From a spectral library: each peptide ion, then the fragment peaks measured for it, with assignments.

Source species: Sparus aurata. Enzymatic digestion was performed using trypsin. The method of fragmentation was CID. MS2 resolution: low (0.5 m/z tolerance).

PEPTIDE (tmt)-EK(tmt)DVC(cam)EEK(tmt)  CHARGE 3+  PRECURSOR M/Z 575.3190
- 894.53;10 [y5 13C]
- 893.60;23 [y5]
- 892.99;4
- 794.42;9 [y4]
- 786.65;5
- 785.77;55
- 784.82;50
- 783.96;46
- 777.40;9 [y4-NH3]
- 776.40;6
- 775.63;8
- 774.94;3
- 748.73;5
- 747.92;8
- 739.13;4
- 693.49;2
- 684.70;4
- 683.79;11 [y7++]
- 677.59;2
- 675.65;9
- 674.81;8
- 634.52;4 [y3]
- 611.55;2
- 610.59;18 [b6++]
- 596.61;3
- 570.03;12
- 569.36;10 [precursor-H2O+++]
- 545.96;8 [b5++]
- 545.19;7
- 531.79;3
- 516.84;4
- 505.42;10 [y2]
- 465.98;17 [b4++]
- 416.93;32
- 416.25;100 [b3++]
- 409.98;3
- 376.28;9 [y1]
- 368.01;4
- 359.13;4
- 230.18;5
Confidence: very strong